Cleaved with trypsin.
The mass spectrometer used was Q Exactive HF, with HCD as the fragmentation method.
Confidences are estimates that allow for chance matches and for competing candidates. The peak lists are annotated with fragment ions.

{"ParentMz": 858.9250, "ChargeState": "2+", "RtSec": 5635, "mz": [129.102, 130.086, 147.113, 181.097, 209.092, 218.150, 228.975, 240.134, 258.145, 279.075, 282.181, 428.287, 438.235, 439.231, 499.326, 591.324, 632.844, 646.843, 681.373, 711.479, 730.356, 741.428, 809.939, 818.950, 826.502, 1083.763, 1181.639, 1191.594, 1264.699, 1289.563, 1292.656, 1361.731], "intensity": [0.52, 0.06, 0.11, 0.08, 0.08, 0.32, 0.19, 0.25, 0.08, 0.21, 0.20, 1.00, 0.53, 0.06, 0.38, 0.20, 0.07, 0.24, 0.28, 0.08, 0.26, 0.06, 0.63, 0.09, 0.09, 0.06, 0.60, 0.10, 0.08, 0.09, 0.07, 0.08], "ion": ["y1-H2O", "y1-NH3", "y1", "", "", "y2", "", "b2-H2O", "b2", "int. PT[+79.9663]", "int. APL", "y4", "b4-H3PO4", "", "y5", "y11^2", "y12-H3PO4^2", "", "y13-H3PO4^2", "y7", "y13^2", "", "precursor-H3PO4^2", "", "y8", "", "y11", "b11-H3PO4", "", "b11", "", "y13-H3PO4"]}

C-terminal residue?
Residue: lysine (K).

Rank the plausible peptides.
KEPT[+79.9663]PEEDLVAPLAK (0.99)

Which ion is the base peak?
The peak at m/z 428.287 is y4: the last 4 residues (PLAK), charge 1+.

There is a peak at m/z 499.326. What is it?
Peak m/z 499.326 -> y5: the last 5 residues (APLAK), charge 1+.

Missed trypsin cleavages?
Total missed: 1 (after K1).

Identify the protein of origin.
Tr-type G domain-containing protein (erfa-3, O45622), residues 79 to 93.